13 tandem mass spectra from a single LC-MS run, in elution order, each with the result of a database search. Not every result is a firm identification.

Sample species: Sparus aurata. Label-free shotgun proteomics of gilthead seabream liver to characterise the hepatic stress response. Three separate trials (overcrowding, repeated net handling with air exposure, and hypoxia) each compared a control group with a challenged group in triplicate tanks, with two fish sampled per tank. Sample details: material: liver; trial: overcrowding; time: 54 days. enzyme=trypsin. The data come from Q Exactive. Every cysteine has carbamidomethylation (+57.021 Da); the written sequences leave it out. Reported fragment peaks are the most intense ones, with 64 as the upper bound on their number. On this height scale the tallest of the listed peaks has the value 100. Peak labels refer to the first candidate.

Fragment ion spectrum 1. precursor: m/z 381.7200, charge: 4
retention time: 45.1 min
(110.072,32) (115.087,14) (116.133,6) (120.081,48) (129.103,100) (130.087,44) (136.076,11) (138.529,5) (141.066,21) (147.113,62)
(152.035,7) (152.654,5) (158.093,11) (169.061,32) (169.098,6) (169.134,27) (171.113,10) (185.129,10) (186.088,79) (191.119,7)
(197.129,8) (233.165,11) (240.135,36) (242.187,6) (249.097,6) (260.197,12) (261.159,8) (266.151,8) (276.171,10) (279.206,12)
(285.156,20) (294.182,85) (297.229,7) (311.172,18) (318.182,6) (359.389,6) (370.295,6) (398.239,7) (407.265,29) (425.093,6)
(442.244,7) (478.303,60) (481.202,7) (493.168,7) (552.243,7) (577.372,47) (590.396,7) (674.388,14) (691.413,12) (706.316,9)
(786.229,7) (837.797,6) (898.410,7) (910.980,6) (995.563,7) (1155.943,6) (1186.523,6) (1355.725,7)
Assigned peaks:
147.113: y1 +K
260.197: y2 +I
407.265: y3 +F
478.303: y4 +A
577.372: y5 +V
242.187: b2 +LK
129.103: y1-18
130.087: y1-17
318.182: VAF internal
481.202: DEHV internal
706.316: PVQDEH internal
110.072: immonium H
120.081: immonium F
Sequence: LKPVQDEHVAFIK - near certain
PTMs: none
Calculated monoisotopic mass: 1522.8508 Da
Precursor error: +0.1 ppm
Explained intensity: 43%
Organism: Sparus aurata
Precursor neutral mass: 1522.851 Da

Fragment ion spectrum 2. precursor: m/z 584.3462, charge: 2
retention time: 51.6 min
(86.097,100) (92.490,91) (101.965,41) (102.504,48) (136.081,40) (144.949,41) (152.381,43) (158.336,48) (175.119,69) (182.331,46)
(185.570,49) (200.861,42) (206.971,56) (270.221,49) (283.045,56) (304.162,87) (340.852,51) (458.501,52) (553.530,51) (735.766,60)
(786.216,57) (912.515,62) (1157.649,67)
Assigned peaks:
175.119: y1 +R
304.162: y2 +E
912.515: y8
86.097: immonium L/I
Sequence: RVPVLGLEER - very likely
PTMs: none
Calculated monoisotopic mass: 1166.6772 Da
Precursor error: +0.6 ppm
Explained intensity: 24%
Organism: Sparus aurata
Precursor neutral mass: 1166.678 Da

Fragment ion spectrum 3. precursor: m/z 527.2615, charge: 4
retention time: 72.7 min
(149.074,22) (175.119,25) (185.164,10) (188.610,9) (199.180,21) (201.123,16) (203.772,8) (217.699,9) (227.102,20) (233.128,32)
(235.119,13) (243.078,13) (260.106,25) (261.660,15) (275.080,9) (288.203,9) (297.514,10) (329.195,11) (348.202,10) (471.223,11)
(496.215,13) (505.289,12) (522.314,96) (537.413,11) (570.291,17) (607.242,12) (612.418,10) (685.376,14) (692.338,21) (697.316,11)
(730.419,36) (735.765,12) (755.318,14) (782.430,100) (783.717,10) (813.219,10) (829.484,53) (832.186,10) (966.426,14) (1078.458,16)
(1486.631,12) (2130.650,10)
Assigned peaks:
175.119: y1 +R
288.203: y2 +L
522.314: y4 +PH
261.660: y4^2
685.376: y5 +Y
782.430: y6 +P
260.106: b2 +MQ
755.318: b7
1078.458: b10 +PPE
505.289: y4-17
243.078: b2-17
227.102: EP internal
235.119: PH internal
348.202: PHL internal
471.223: PPEF internal
570.291: PPEFV internal
Sequence: MQAASHEPPEFVPYPHLR - very likely
PTMs: none
Calculated monoisotopic mass: 2105.0153 Da
Precursor error: +0.8 ppm
Explained intensity: 50%
Organism: Sparus aurata
Precursor neutral mass: 2105.017 Da

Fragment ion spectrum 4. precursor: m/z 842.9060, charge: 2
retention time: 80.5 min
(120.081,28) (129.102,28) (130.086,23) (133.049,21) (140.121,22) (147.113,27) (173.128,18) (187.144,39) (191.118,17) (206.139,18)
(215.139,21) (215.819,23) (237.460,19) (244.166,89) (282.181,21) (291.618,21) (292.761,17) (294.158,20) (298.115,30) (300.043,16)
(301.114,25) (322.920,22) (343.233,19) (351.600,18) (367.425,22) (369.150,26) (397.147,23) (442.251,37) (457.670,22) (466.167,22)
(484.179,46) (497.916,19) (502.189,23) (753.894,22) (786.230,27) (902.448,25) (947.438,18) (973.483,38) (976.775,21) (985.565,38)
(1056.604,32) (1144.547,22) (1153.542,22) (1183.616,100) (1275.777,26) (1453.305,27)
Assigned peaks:
147.113: y1 +K
244.166: y2 +P
343.233: y3 +V
902.448: y8
973.483: y9 +A
1183.616: y11 +PL
502.189: b7
129.102: y1-18
130.086: y1-17
298.115: b5-18
369.150: b6-18
484.179: b7-18
282.181: PLA internal
301.114: GGAD internal
Sequence: SGGGGADPLAETVDDVPK - very likely
PTMs: none
Calculated monoisotopic mass: 1683.7952 Da
Precursor error: +1.4 ppm
Explained intensity: 41%
Organism: Sparus aurata
Precursor neutral mass: 1683.797 Da

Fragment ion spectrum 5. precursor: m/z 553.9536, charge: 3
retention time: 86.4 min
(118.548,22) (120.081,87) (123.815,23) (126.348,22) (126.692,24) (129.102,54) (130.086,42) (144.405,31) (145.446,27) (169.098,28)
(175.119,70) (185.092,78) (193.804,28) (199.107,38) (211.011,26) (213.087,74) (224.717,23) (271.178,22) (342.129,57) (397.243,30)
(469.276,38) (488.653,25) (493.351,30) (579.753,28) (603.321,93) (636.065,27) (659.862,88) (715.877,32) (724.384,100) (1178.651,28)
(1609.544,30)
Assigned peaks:
175.119: y1 +R
603.321: y10^2
659.862: y11^2 +L
724.384: y12^2 +E
213.087: b2 +DP
342.129: b3 +E
715.877: y12-17^2
185.092: a2
120.081: immonium F
Sequence: DPELFQNVSEGLRR - very likely
PTMs: none
Calculated monoisotopic mass: 1658.8376 Da
Precursor error: +0.8 ppm
Explained intensity: 51%
Organism: Sparus aurata
Precursor neutral mass: 1658.839 Da

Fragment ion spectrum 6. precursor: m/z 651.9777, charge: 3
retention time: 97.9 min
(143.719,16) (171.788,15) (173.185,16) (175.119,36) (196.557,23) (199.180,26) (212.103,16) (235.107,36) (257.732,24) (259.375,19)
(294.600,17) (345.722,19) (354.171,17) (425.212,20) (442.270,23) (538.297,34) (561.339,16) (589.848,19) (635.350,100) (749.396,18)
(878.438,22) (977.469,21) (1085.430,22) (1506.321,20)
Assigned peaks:
175.119: y1 +R
425.212: y3 +YS
538.297: y4 +L
635.350: y5 +P
749.396: y6 +N
878.438: y7 +E
442.270: b4
199.180: a2
977.469: parent^2
212.103: NP internal
Sequence: LISQEDFGADENPLYSR - very likely
PTMs: none
Calculated monoisotopic mass: 1952.9116 Da
Precursor error: -0.2 ppm
Explained intensity: 53%
Organism: Sparus aurata
Precursor neutral mass: 1952.911 Da

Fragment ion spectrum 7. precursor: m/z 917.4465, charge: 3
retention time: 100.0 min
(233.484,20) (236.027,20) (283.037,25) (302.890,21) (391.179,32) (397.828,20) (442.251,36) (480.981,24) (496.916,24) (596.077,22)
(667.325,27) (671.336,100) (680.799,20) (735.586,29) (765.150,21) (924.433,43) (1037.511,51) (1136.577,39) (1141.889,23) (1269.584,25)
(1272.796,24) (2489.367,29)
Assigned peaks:
391.179: y3 +DEK
667.325: y5 +YI
924.433: y7 +EQ
1037.511: y8 +I
1136.577: y9 +V
Sequence: VVTNFNSAHDTNSNLVIEQYIDEK - toss-up
Precursor neutral mass: 2749.318 Da

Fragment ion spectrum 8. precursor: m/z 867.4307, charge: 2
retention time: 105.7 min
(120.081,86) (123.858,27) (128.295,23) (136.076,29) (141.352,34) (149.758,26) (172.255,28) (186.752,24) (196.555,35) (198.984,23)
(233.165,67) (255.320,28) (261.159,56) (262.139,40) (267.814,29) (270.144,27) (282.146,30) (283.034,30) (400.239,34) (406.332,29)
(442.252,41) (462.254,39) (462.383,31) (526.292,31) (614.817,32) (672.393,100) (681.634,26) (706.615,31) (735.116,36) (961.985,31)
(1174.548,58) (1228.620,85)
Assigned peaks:
262.139: y2 +DK
462.254: y4 +TV
672.393: y6 +PI
1174.548: y10
261.159: b2 +LF
233.165: a2
120.081: immonium F
Sequence: LFEGLEDEEPITVDK - very likely
PTMs: none
Calculated monoisotopic mass: 1732.8407 Da
Precursor error: +3.5 ppm
Explained intensity: 36%
Organism: Sparus aurata
Precursor neutral mass: 1732.847 Da

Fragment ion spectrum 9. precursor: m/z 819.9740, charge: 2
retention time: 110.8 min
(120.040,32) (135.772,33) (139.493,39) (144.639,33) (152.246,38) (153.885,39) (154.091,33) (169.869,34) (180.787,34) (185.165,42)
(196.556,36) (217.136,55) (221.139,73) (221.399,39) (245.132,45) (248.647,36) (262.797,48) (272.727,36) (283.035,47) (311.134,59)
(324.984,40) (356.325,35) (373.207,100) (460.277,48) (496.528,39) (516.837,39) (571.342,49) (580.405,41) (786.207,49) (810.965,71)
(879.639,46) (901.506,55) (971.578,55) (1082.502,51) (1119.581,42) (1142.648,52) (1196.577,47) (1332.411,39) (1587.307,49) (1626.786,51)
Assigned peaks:
373.207: y3 +PEK
571.342: y5 +VV
971.578: y9
311.134: b3-17
810.965: parent-18^2
Sequence: QAQNILTLSVVVPEK - toss-up
Precursor neutral mass: 1637.933 Da

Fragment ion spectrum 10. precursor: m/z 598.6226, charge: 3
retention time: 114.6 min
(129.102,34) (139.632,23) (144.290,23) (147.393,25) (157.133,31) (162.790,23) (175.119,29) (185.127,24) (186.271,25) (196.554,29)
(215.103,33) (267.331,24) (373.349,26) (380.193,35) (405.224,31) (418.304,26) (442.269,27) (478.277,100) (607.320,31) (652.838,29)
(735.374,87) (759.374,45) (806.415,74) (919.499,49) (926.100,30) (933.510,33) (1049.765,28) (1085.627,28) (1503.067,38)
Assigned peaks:
175.119: y1 +R
478.277: y4 +FGV
607.320: y5 +E
735.374: y6 +Q
806.415: y7 +A
919.499: y8 +L
215.103: b2 +VD
Sequence: VDATEETELAQEFGVR - very likely
PTMs: none
Calculated monoisotopic mass: 1792.8479 Da
Precursor error: -1.1 ppm
Explained intensity: 39%
Organism: Sparus aurata
Precursor neutral mass: 1792.846 Da

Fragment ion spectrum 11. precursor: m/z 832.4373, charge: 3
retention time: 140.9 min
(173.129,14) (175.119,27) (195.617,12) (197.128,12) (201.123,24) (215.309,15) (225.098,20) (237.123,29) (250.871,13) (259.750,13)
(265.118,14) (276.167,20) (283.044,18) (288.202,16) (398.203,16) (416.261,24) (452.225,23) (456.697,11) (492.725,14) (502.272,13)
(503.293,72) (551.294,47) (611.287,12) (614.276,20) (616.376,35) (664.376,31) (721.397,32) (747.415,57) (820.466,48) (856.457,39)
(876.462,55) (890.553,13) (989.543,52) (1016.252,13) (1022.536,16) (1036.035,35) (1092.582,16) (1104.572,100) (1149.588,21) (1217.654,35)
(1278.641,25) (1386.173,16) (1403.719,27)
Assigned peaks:
175.119: y1 +R
288.202: y2 +L
416.261: y3 +Q
503.293: y4 +S
616.376: y5 +L
747.415: y6 +M
876.462: y7 +E
989.543: y8 +L
1104.572: y9 +D
1217.654: y10 +I
1403.719: y12 +GE
1022.536: y20^2
225.098: b2 +SH
452.225: b4 +LN
551.294: b5 +V
664.376: b6 +I
721.397: b7 +G
820.466: b8 +V
1092.582: b12
1278.641: b14 +GE
502.272: b11-18^2
173.129: LS-28 internal
201.123: LS internal
Sequence: SHLNVIGVGSGAGEIDLEMLSQLR - near certain
PTMs: none
Calculated monoisotopic mass: 2494.2850 Da
Precursor error: +2.0 ppm
Explained intensity: 69%
Organism: Sparus aurata
Precursor neutral mass: 2494.290 Da

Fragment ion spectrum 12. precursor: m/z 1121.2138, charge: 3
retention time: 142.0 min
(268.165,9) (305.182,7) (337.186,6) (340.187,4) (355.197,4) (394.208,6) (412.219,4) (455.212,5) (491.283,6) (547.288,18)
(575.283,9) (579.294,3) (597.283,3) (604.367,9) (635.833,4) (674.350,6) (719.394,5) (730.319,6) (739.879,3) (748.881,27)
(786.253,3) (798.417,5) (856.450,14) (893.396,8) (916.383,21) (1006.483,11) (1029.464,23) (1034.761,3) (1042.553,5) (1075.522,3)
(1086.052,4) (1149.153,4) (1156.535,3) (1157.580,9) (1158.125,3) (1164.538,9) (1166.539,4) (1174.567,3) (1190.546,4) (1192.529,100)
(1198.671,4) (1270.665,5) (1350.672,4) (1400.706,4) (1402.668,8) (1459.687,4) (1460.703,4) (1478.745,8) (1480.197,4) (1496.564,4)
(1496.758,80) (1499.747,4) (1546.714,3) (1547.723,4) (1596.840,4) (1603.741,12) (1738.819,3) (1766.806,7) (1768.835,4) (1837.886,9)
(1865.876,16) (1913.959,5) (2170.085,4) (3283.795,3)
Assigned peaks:
305.182: y3 +GTK
491.283: y5 +SV
604.367: y6 +I
719.394: y7 +D
856.450: y8 +H
1042.553: y10 +SV
1157.580: y11 +D
579.294: y11^2
1270.665: y12 +I
635.833: y12^2
1496.758: y14 +PE
748.881: y14^2
798.417: y15^2 +V
2170.085: y21
730.319: b6
916.383: b8 +AD
1029.464: b9 +L
1192.529: b10 +Y
1402.668: b12 +PL
1459.687: b13 +G
1546.714: b14 +S
1603.741: b15 +G
1766.806: b16 +Y
1865.876: b17 +V
1478.745: y14-18
739.879: y14-18^2
597.283: b5-18
1164.538: a10
1738.819: a16
1837.886: a17
268.165: PLG internal
340.187: PEI internal
355.197: PLGS internal
412.219: PLGSG internal
455.212: PEID internal
575.283: PLGSGY internal
1460.703: b13 iso1
1547.723: b14 iso1
Sequence: (+42.01)-MDGRLDADLYPLGSGYVPEIDSVHDISVGTK - near certain
PTMs: acetylation on the N-terminus
Calculated monoisotopic mass: 3360.6184 Da
Precursor error: +0.4 ppm
Explained intensity: 78%
Organism: Sparus aurata
Precursor neutral mass: 3360.620 Da

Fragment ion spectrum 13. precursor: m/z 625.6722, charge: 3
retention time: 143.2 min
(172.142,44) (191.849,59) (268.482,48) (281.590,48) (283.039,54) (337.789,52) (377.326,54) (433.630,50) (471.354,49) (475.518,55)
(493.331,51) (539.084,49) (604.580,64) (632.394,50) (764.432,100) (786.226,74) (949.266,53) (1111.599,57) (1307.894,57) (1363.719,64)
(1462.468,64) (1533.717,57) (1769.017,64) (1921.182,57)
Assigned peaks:
764.432: y7
1111.599: b10
Sequence: DGLSVLELFHGQTLAFK - toss-up
Precursor neutral mass: 1873.995 Da